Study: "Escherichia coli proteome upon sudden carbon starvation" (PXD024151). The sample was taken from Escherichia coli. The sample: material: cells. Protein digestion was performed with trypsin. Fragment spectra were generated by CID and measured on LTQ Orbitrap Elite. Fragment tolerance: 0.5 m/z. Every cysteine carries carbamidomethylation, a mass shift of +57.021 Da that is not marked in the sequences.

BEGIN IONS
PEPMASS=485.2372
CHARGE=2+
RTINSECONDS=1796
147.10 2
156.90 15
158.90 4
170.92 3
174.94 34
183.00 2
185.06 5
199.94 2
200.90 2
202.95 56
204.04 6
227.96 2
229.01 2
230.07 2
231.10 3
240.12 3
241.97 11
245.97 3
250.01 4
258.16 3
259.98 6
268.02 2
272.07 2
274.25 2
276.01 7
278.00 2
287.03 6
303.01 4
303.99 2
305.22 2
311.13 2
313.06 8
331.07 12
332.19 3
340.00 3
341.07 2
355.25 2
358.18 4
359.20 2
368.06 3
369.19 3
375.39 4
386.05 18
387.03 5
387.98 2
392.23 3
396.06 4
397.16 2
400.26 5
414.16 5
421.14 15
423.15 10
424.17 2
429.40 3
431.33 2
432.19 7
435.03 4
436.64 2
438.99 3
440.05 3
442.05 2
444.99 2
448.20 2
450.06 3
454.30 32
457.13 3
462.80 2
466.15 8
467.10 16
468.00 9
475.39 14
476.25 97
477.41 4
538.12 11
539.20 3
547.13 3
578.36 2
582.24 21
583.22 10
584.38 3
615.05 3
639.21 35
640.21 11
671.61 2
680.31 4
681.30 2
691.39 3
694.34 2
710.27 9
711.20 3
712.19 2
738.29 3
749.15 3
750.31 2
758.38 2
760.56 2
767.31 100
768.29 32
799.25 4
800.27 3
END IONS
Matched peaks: y7 767.31 | parent-H2O 2+ 476.25 | b2 202.95 | y5 639.21 | y1 or a2 174.94 | y7 isotope 768.29 | b4 331.07 | y4 538.12 | b3-H2O 241.97 | y5 isotope 640.21 | y3 423.15 | y6 710.27 | b4-H2O 313.06 | y2 276.01 | b5 432.19 | b3 259.98 | b5-H2O 414.16 | b2-H2O 185.06 | y4 isotope 539.20 | b6 547.13 | y6 isotope 711.20 | y3 isotope 424.17
Possible sequences: {"TTGATDFTR": "99%"}
Modifications: none
Calculated mass: 968.4563 Da
Mass error: +3.6 ppm
Share of listed intensity explained: 57%
Protein: Soluble lytic murein transglycosylase (slt, P0AGC4)
Neutral mass: 968.460 Da